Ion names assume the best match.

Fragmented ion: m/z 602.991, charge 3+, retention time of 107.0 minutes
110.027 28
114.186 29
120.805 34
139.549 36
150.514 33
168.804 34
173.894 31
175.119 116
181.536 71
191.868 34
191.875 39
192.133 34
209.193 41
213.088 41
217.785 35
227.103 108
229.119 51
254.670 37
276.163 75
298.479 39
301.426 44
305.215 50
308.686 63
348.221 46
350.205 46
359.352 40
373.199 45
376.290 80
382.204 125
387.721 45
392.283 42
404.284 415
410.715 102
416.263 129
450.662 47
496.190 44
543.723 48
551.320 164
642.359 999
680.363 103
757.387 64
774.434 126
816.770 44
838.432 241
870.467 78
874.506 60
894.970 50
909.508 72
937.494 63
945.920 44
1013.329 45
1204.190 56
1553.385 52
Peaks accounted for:
  175.119 y1 +R
  416.263 y3 +IQ
  642.359 y5 +PE
  757.387 y6 +D
  870.467 y7 +I
  404.284 b1 +(+304.21)-V
  551.320 b2 +M(+15.99)
  680.363 b3 +E
  838.432 b5 +TG
  937.494 b6 +V
  774.434 b5-CH4SO
  376.290 a1
  909.508 a6
  213.088 internal DP
  227.103 internal PE
  229.119 internal ID
  305.215 cleaved tag
First choice: (+304.21)-VM(+15.99)ETGVIDPEIQR, probability 99%
Modified residues: a TMTpro tag on the N-terminus and oxidation on M2
Elemental formula: C71[13C]7H132N18[15N]2O26S
Monoisotopic mass: 1805.9518 Da
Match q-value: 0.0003
Protein match: Contactin-associated protein 1 (Cntnap1, O54991)
Taxon: Mus musculus
Precursor neutral mass: 1805.951 Da
Order not shown by the fragments: T4-G5, P9-E10, I11-Q12

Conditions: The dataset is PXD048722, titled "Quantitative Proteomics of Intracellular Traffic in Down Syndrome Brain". The material is from Mus musculus. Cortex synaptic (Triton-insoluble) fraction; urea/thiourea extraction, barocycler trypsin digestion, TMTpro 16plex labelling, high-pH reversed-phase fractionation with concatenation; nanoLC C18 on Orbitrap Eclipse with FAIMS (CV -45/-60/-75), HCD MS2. Sample conditions: strain: Ts65Dn x B6C3F1 offspring; material: cerebral cortex synaptic fraction; extract: Triton-insoluble synaptic fraction. Protein cleavage by trypsin.